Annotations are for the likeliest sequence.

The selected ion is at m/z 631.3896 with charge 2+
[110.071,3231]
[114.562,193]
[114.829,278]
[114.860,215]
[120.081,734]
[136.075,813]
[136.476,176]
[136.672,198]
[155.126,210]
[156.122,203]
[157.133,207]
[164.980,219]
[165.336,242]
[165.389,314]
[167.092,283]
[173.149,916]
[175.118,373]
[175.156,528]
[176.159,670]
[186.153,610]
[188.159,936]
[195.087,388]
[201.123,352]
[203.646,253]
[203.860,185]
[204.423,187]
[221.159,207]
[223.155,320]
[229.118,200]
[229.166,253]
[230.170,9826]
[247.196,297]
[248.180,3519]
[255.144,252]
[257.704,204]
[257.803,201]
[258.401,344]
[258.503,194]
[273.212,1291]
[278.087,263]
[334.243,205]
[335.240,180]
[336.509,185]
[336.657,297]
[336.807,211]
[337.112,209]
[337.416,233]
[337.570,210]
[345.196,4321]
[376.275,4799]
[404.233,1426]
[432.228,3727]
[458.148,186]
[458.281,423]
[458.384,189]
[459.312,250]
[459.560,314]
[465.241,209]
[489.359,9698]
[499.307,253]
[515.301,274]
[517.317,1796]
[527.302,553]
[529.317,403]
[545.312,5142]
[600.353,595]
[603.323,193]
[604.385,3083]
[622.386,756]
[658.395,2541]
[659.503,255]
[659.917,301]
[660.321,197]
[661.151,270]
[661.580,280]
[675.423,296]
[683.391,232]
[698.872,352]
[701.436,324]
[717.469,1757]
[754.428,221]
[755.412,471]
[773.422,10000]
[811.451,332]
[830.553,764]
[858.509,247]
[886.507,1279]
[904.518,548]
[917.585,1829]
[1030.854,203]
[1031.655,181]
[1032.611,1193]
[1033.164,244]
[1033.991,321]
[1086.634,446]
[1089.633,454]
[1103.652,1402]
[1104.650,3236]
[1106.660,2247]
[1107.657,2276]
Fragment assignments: {"y(1) +K[TMT6plex]": 376.28, "y(2) +L": 489.36, "y(3) +D": 604.39, "y(4) +I": 717.47, "y(5) +L": 830.55, "y(6) +S": 917.59, "b(1) +[TMT6plex]-D": 345.20, "b(2) +S": 432.23, "b(3) +L": 545.31, "b(4) +I": 658.40, "b(5) +D": 773.42, "b(6) +L": 886.51, "b(3)-18": 527.30, "b(5)-18": 755.41, "a(2)": 404.23, "a(3)": 517.32, "a(6)": 858.51, "p-18^2": 622.39, "int SL": 201.12, "int ID": 229.12, "intact tag": 230.17}
Rank 1: [TMT6plex]-DSLIDLK[TMT6plex] [60%]; alternatively [TMT6plex]-DSILDIK[TMT6plex] [35%]
The sequence fits with Ile and with Leu.

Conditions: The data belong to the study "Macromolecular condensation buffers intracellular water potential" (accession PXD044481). Organism: Mus musculus. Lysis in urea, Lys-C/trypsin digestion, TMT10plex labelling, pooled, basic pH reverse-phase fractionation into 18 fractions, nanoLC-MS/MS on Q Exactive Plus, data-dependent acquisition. Sample conditions: material: primary lung fibroblasts; tmt channels: control, hypoosmotic, hyperosmotic, low temperature, high temperature (duplicates) mixed in one run. Protein digestion was performed with trypsin. Dissociation method: HCD.